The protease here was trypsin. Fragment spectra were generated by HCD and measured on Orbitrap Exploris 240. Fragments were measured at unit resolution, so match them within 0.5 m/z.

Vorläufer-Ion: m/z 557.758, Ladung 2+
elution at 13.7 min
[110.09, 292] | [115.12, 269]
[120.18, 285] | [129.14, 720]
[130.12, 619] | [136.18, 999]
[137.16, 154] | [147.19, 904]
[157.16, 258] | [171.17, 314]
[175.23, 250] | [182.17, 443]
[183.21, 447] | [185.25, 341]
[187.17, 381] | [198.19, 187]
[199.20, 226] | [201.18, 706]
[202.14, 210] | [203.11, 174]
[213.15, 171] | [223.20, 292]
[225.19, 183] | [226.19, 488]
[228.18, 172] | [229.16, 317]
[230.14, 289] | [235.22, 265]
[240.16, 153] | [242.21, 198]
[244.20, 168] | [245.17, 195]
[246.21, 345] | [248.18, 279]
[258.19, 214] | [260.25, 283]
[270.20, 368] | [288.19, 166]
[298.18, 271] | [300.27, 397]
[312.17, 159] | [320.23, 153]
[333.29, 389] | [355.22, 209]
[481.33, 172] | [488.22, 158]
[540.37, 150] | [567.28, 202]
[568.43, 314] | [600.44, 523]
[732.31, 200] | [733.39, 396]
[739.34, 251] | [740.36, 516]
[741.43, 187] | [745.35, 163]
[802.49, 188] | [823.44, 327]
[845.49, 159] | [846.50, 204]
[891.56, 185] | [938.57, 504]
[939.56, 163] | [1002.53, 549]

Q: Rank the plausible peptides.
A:
  IDM[Oxidation]GDSFSVK: 99%

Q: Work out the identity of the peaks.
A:
147.19 y1 +K
246.21 y2 +V
333.29 y3 +S
567.28 y5 +SF
739.34 y7 +GD
229.16 b2 +ID
129.14 y1-H2O
228.18 y2-H2O
201.18 a2
120.18 imm. F